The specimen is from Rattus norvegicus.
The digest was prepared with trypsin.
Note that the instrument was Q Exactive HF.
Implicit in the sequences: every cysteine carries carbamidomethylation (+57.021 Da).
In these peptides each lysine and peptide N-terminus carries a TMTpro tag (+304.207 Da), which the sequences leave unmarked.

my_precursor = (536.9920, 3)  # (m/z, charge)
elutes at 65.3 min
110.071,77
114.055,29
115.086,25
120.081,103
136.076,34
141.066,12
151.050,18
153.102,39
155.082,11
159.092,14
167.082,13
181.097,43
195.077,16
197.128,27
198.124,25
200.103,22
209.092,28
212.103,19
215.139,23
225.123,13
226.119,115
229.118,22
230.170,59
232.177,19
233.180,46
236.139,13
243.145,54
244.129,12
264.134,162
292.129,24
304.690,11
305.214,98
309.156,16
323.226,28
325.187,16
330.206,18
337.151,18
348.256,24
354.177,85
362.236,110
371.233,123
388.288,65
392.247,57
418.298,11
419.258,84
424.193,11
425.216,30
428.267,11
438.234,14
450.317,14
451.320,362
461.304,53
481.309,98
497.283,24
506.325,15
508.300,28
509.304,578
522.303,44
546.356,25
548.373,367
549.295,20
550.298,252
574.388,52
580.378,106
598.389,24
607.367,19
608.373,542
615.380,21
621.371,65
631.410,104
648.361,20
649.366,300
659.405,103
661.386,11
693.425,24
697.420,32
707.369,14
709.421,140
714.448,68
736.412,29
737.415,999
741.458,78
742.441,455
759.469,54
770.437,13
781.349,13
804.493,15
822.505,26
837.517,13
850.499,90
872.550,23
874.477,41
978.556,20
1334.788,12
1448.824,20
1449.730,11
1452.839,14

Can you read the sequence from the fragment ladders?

Since the precursor at m/z 536.9920 has charge 3+, its neutral mass is 1607.954 Da.

For the y series, read from the C-terminus and start from water plus a proton (19.018):
y1 451.320: +432.302 = K(+304.21)
y2 548.373: +97.053 = P
y3 631.410: +83.037 = T(-18.01)
y4 759.469: +128.059 = Q
y5 872.550: +113.081 = L/I
What remains between the final y ion and the whole peptide (MH+)? 736.41 = a gap that this step does not resolve

b ladder as read from the N-terminus, with a proton (1.007) as the base:
b1 362.236: +361.229 = G with the terminal +304.21
b2 509.304: +147.068 = F
b3 608.373: +99.069 = V
b4 737.415: +129.042 = E
b5 850.499: +113.084 = L/I
b6 978.556: +128.057 = Q
Last b ion to whole peptide (MH+, less water): 612.39 = a gap that this step does not resolve

Result: GFVEIQT[-18.0106]PK, 1607.953 Da (calculated). The mass differences alone cannot distinguish L from I.

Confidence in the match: 0.90
Fragment matches:
120.081 → immonium F
153.102 → internal T[-18.0106]P-CO
181.097 → internal T[-18.0106]P
212.103 → internal QT[-18.0106]
229.118 → internal VE
305.214 → intact tag
309.156 → internal QT[-18.0106]P
325.187 → internal IQT[-18.0106]
362.236 → b1
371.233 → y4-H2O(2+)
428.267 → y5-NH3(2+)
451.320 → y1
481.309 → a2
509.304 → b2
548.373 → y2
580.378 → a3
608.373 → b3
631.410 → y3
709.421 → a4
737.415 → b4
741.458 → y4-H2O
742.441 → y4-NH3
759.469 → y4
822.505 → a5
850.499 → b5
872.550 → y5
978.556 → b6